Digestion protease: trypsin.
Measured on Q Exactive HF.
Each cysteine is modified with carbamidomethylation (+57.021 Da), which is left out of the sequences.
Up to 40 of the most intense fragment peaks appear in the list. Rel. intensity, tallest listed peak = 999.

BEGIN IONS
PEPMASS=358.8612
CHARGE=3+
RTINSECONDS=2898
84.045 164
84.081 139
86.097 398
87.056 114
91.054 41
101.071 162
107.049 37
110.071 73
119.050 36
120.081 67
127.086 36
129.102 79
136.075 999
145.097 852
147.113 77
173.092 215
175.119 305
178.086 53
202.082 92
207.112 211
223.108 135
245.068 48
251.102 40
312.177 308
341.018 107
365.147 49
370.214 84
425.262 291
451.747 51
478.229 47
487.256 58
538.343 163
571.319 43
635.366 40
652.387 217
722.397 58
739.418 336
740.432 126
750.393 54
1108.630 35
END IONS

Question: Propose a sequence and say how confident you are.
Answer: TAYSNLLHR 99%

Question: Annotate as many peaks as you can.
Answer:
86.097  Imm-L/I
87.056  Imm-N
110.071  Imm-H
136.075  Imm-Y
145.097  a2
173.092  b2
175.119  y1
202.082  int(SN)
223.108  int(YS-CO)
251.102  int(YS)
312.177  y2
365.147  int(YSN)
370.214  y6(2+)
425.262  y3
451.747  y7(2+)
478.229  int(YSNL)
487.256  y8(2+)
538.343  y4
635.366  y5-NH3
652.387  y5
722.397  y6-NH3
739.418  y6

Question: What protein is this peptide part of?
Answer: Cysteine--tRNA ligase (cysS, A0ABM5M3E5), residues 321 to 329.

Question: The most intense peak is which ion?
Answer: m/z 136.075 is due to Imm-Y, that is, the immonium ion of tyrosine.

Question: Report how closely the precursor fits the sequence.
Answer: Computed m/z 358.8612, giving 0.0 ppm error.